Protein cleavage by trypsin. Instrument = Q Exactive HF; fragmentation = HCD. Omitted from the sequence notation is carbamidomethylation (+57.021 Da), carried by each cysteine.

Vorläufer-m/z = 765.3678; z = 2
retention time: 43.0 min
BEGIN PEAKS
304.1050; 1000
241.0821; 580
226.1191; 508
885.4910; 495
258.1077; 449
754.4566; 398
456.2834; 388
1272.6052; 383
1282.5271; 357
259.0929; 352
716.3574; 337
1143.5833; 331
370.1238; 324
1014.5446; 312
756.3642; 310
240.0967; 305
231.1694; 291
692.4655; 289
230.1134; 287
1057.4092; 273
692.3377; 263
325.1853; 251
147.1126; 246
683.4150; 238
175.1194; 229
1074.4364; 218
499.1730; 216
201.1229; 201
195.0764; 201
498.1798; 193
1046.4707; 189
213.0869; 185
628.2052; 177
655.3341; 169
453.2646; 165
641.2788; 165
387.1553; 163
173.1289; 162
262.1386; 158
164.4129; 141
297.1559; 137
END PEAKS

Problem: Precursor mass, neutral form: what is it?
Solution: Evaluating 2 × (m/z − 1.00728) gives 1528.721 Da.

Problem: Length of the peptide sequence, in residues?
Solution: It contains 13 residues.

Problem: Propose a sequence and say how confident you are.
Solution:
- QEEEEMARAPQVL [0.99]

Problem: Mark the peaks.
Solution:
226.1191 internal-PQ
230.1134 a2
231.1694 y2
240.0967 b2-H2O
241.0821 b2-NH3
258.1077 b2
259.0929 internal-EE
297.1559 internal-APQ
325.1853 internal-PQV
370.1238 b3-NH3
387.1553 b3
456.2834 y4
498.1798 b4-H2O
499.1730 b4-NH3
628.2052 b5-NH3
641.2788 b11-H2O^2
683.4150 y6
692.3377 y12-H2O^2
754.4566 y7
756.3642 precursor-H2O^2
885.4910 y8
1014.5446 y9
1057.4092 b9-NH3
1074.4364 b9
1143.5833 y10
1272.6052 y11
1282.5271 b11-NH3

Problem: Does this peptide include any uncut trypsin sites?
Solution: The enzyme failed to cut after R8, giving a count of 1.